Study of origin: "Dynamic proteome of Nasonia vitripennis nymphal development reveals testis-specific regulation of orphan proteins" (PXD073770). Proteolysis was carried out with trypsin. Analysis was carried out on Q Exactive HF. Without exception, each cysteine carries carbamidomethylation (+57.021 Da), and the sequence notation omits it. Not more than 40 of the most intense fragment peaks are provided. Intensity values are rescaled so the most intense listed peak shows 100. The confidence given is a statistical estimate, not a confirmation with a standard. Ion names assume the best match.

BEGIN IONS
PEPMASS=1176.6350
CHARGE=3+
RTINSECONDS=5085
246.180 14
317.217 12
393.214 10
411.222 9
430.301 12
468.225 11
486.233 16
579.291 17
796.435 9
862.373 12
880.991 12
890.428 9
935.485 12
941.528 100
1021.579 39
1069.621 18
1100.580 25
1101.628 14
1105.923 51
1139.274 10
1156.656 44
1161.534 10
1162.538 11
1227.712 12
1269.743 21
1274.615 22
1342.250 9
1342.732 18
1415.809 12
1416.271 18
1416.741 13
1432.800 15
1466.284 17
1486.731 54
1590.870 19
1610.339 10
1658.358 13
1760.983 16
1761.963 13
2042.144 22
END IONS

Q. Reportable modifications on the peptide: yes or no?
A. Affirmative: acetylation on the N-terminus.

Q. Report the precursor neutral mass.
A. By the relation M = (m/z − 1.00728) × 3, M is 3526.883 Da.

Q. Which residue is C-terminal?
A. Lysine, symbol K.

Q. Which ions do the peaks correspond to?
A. 246.180 = y(2) | 317.217 = y(3) | 393.214 = b(4)-H2O | 411.222 = b(4) | 430.301 = y(4) | 486.233 = PTWT internal | 579.291 = b(5)-H2O | 880.991 = y(17)^2 | 941.528 = y(9) | 1021.579 = y(20)^2 | 1069.621 = y(10) | 1105.923 = y(31)^3 | 1156.656 = y(11) | 1227.712 = y(24)^2 | 1269.743 = y(12) | 1342.250 = y(26)^2 | 1432.800 = y(13) | 1466.284 = y(28)^2 | 1486.731 = b(13) | 1590.870 = y(15) | 1760.983 = y(17) | 2042.144 = y(20)

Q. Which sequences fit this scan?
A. (+42.01)-AVPTWTFNDGNKIPAIGLGTYLSKPGEVEIAVK (confidence 99%)